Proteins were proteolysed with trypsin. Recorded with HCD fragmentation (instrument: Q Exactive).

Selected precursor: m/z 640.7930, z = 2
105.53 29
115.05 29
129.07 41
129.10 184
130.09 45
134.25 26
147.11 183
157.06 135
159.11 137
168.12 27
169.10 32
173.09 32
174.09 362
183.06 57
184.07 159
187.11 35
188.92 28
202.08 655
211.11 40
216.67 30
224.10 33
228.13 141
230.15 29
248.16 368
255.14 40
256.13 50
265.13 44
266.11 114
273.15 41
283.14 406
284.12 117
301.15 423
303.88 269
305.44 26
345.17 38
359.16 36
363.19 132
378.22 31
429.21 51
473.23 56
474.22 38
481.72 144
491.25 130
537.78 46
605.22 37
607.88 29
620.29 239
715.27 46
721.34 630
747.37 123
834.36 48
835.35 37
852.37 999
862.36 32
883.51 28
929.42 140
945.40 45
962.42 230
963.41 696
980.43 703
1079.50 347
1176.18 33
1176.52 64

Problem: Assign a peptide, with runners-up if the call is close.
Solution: NSVQMTEQDTK
Chance of being right: 99%

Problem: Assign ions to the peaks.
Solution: y7 = 852.37; y8 = 980.43; y8-NH3 = 963.41; b2 = 202.08; y6 = 721.34; b3 = 301.15; b3-H2O = 283.14; y2 = 248.16; a2 = 174.09; y9 = 1079.50; y5 = 620.29; y8-H2O = 962.42; y1-H2O = 129.10; y1 = 147.11; b2-H2O = 184.07; y8-H2O++ = 481.72; internal VQ = 228.13; internal SV-CO = 159.11; y3 = 363.19; y4 = 491.25; b3-NH3 = 284.12; y4-H2O = 473.23; b4 = 429.21; y7-H2O = 834.36; y1-NH3 = 130.09; a3 = 273.15; y3-H2O = 345.17; y4-NH3 = 474.22; y7-NH3 = 835.35; internal TEQ = 359.16; internal SV = 187.11; internal SV-H2O = 169.10; y2-H2O = 230.15

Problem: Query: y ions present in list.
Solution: y1, y2, y3, y4, y5, y6, y7, y8 and y9.